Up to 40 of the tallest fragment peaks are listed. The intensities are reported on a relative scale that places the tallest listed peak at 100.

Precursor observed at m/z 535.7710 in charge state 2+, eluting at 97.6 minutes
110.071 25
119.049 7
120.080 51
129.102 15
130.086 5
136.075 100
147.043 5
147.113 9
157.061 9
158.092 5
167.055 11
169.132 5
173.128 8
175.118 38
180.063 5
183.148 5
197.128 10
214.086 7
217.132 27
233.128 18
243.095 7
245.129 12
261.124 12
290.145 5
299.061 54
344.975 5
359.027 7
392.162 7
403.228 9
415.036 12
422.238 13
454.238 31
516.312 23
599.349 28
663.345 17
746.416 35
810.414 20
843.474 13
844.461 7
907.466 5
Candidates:
1) YPFM[+15.9949]LLDR	99%
PTMs: oxidation on M4
Precursor mass error: +0.7 ppm
Bond coverage: 7 of 7
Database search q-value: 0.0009
Neutral mass: 1069.527 Da
Ion assignments: [(175.12, "y1"), (290.15, "y2"), (403.23, "y3"), (516.31, "y4"), (663.35, "y5"), (810.41, "y6"), (907.47, "y7"), (454.24, "y7^2"), (261.12, "b2"), (158.09, "y1-NH3"), (599.35, "y5-CH4SO"), (746.42, "y6-CH4SO"), (843.47, "y7-CH4SO"), (422.24, "y7-CH4SO^2"), (233.13, "a2"), (217.13, "internal PF-CO"), (245.13, "internal PF"), (392.16, "internal PFM[+15.9949]"), (120.08, "Imm-F"), (136.08, "Imm-Y")]

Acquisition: Peptides were generated by digestion with trypsin. Spectra were acquired by HCD fragmentation; the instrument was Q Exactive.